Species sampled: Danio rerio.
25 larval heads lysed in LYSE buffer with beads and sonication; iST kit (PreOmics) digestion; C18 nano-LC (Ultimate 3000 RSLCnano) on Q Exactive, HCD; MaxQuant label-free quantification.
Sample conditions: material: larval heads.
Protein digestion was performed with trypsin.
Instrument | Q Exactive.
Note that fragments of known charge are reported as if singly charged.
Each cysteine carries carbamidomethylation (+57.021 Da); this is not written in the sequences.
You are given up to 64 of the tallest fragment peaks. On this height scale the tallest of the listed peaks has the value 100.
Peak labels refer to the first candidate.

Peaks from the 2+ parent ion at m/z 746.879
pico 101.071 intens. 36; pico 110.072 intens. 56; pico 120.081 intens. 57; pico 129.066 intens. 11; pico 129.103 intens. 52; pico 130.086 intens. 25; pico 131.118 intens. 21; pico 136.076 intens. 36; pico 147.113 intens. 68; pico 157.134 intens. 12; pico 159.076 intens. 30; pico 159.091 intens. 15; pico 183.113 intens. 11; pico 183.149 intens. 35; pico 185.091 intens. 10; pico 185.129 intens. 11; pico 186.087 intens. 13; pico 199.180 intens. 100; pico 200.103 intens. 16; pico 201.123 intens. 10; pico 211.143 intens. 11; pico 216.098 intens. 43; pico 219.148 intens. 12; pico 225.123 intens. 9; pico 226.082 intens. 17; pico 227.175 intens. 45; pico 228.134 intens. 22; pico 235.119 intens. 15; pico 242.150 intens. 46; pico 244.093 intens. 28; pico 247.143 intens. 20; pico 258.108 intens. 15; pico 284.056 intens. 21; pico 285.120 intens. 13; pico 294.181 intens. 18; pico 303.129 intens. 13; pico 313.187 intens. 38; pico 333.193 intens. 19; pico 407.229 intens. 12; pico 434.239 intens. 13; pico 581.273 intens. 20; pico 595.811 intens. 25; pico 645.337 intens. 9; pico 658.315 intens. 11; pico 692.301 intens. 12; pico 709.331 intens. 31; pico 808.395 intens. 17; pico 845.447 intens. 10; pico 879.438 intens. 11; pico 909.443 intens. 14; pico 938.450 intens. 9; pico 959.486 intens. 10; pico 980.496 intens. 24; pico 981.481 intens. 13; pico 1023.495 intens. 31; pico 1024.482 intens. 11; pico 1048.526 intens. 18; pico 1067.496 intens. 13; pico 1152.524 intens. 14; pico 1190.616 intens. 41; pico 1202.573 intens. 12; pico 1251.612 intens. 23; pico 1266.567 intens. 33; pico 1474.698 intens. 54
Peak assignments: no ion series assigned
Peptide: unassigned